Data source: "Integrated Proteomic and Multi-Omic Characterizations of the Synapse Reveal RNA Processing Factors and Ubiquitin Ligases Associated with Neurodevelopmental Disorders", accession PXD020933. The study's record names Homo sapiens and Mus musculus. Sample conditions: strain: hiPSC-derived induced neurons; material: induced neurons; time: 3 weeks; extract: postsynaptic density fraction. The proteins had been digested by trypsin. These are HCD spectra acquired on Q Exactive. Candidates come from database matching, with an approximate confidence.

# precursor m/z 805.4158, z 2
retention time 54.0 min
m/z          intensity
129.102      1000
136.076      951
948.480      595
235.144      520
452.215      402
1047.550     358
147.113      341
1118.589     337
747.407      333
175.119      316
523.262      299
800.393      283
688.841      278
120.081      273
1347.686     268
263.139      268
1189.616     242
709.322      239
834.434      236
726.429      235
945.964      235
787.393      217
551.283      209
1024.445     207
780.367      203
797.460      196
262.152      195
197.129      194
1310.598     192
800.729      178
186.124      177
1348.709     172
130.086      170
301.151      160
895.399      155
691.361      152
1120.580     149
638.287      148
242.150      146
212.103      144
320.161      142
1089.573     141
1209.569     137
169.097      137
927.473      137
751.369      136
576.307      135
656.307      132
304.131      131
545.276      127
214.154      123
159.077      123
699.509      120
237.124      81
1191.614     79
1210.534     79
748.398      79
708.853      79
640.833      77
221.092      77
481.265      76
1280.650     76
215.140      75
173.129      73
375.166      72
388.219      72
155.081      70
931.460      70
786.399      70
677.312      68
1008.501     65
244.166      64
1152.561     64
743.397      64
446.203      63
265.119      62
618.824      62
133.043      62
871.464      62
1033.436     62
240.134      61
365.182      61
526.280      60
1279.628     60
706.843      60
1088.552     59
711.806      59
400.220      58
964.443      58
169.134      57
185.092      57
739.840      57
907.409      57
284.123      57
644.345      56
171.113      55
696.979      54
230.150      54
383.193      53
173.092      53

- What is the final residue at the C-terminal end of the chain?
  Lysine [K].

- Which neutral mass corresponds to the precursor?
  1608.817 Da, the result of (m/z minus 1.00728) times 2.

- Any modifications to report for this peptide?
  Yes, as follows: dioxidation on W14.

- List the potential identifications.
  1. VYGTAAVNSPVVSW[Dioxidation]K	90%

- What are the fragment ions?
  y1-H2O = 129.102, y1-NH3 = 130.086, imm Y = 136.076, y1 = 147.113, a2 = 235.144, AAV internal = 242.150, b2 = 263.139, VNS internal = 301.151, b3 = 320.161, y2 = 365.182, y3 = 452.215, b6-H2O = 545.276, y4 = 551.283, b7-H2O = 644.345, y6 = 747.407, y7 = 834.434, y8-NH3 = 931.460, y8 = 948.480, y9 = 1047.550, y10 = 1118.589, y11 = 1189.616, y13 = 1347.686

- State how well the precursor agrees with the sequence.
  Taking 805.4147 as the calculated m/z, the error equals +1.4 ppm.

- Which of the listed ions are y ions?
  y1, y2, y3, y4, y6, y7, y8, y9, y10, y11 and y13.

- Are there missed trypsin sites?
  None.